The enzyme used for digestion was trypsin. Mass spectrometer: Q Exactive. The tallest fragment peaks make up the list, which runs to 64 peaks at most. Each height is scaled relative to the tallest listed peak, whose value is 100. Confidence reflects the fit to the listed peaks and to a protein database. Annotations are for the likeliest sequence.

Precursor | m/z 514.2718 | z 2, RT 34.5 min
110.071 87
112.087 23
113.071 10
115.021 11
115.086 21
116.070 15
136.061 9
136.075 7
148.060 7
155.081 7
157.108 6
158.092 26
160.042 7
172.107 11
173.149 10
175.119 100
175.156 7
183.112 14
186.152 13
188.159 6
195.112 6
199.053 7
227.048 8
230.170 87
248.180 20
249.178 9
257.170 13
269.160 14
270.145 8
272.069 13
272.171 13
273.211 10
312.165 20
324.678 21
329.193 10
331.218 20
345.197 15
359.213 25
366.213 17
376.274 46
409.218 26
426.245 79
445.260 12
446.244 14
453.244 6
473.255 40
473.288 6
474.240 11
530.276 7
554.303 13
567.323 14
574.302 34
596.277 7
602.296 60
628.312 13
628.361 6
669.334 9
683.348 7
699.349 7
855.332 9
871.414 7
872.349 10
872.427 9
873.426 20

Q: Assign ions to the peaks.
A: 175.119 = y1, 329.193 = y3, 426.245 = y4, 669.334 = y6, 359.213 = b1, 473.255 = b2, 602.296 = b3, 699.349 = b4, 157.108 = y1-H2O, 158.092 = y1-NH3, 312.165 = y3-NH3, 409.218 = y4-NH3, 331.218 = a1, 445.260 = a2, 574.302 = a3, 112.087 = imm R-NH3, 230.170 = intact tag

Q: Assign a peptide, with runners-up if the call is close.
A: [TMT6plex]-ENEPPGR (0.95)

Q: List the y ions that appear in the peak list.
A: y1, y3, y4 and y6.

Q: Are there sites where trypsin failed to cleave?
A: No.

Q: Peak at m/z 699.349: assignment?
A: Assignment for m/z 699.349: b4, i.e. the first 4 residues (ENEP), charge 1+.

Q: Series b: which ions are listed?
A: b1, b2, b3 and b4.